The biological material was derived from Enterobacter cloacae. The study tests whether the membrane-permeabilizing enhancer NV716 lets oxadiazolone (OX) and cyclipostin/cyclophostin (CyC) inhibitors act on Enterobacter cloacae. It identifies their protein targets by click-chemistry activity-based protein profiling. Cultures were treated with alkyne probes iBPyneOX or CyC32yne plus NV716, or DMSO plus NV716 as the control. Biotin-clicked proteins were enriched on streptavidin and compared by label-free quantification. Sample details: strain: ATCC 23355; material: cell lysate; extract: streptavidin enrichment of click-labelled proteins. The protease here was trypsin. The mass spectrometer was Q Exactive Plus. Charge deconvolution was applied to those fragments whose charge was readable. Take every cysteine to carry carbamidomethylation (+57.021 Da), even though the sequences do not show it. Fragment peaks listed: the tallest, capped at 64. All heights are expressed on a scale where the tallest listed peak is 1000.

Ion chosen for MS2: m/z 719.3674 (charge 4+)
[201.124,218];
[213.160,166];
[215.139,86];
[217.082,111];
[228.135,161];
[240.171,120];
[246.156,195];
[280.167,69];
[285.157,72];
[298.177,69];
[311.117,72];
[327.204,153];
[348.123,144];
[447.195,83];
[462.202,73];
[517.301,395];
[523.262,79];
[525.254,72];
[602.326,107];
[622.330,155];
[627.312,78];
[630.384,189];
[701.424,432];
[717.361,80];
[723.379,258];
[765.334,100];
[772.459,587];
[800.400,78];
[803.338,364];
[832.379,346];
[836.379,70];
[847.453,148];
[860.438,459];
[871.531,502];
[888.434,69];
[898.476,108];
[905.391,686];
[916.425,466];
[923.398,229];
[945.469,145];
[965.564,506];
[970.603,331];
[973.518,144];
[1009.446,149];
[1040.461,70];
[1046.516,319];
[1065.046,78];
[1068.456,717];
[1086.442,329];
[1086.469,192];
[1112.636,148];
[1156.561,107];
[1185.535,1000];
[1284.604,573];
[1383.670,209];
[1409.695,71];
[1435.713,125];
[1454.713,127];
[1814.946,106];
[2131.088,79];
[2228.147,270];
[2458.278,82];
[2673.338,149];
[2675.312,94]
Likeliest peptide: TVSEMVVSVEHNSEFILIHTVAGYGR
Reliability: high, 90%
Modified residues: none
Molecular formula: C127H200N34O40S
Mass error: +0.8 ppm
Bonds covered: 9 of 25
Neutral mass: 2873.440 Da
Identified fragments: y8 (860.44), y20 (2228.15), y7 (723.38), b2 (201.12), y6 (622.33), y9 (973.52), y16-H2O++ (898.48), y22 (2458.28), y5 (523.26), y19++ (1065.05)